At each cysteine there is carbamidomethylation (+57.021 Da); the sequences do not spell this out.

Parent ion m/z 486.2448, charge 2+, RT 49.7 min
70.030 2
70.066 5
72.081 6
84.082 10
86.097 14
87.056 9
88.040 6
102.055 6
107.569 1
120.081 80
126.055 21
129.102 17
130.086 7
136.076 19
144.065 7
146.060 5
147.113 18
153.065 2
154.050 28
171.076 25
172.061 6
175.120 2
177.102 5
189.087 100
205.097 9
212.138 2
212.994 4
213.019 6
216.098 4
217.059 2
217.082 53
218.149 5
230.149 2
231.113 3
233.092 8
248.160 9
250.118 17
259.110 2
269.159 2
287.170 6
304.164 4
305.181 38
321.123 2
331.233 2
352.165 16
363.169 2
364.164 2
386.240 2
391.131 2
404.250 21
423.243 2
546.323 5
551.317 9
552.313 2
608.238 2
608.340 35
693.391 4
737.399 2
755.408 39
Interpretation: SEFGFVGTK (very strong, 99%)
Modified residues: none
Explained intensity: 68%
Protein match: Fascin (DPMN_023724, A0A9D4LMM8)
Location: 392-400
Taxon: Dreissena polymorpha
What each peak is: 72.081 [imm. V] | 84.082 [imm. K-NH3] | 102.055 [imm. E] | 120.081 [imm. F] | 129.102 [y1-H2O] | 130.086 [y1-NH3] | 147.113 [y1] | 177.102 [int(FG-CO)] | 189.087 [a2] | 205.097 [int(FG)] | 217.082 [b2] | 230.149 [y2-H2O] | 248.160 [y2] | 287.170 [y3-H2O] | 304.164 [int(GFV)] | 305.181 [y3] | 352.165 [int(FGF)] | 386.240 [y4-H2O] | 404.250 [y4] | 551.317 [y5] | 608.340 [y6] | 737.399 [y7-H2O] | 755.408 [y7]

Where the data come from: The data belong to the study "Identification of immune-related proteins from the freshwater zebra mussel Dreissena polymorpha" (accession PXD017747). Species sampled: Dreissena polymorpha. The protease here was trypsin. Instrument for these spectra: Q Exactive HF.